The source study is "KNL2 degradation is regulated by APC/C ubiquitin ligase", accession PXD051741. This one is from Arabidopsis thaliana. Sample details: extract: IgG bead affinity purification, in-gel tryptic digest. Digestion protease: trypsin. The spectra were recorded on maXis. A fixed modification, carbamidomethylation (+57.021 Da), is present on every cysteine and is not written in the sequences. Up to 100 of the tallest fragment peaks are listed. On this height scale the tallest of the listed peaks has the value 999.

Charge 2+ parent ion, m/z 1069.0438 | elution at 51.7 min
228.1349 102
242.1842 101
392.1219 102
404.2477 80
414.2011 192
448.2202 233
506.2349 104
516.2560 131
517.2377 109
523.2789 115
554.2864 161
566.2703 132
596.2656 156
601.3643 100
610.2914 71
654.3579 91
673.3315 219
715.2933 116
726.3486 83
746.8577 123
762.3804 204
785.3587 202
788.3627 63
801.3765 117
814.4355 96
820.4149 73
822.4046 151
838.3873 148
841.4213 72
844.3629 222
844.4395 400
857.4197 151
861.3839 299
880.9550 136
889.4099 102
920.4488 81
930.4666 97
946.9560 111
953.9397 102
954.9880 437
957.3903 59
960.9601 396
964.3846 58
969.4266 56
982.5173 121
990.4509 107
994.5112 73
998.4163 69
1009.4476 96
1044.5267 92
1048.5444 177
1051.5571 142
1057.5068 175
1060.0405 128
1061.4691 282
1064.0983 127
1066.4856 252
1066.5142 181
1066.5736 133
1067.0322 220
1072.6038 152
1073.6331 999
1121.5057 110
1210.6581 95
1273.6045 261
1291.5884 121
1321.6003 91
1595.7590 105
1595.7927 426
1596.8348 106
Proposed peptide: LDANKPELYYEAEIEAIR
P(correct): 0.90
Chemical formula: C96H149N23O32
Share of listed intensity explained: 12%
Bonds covered: 5 of 17
Order not fixed by the main ion series: L1-D2, A3-N4, P6-Y9, Y10-E13, I14-R18
Assignments: b4 at 414.2011 | y5 at 601.3643 | y16^2+ at 954.9880 | b9 at 1044.5267 | p-H2O^2+ at 1060.0405 | y13 at 1595.7927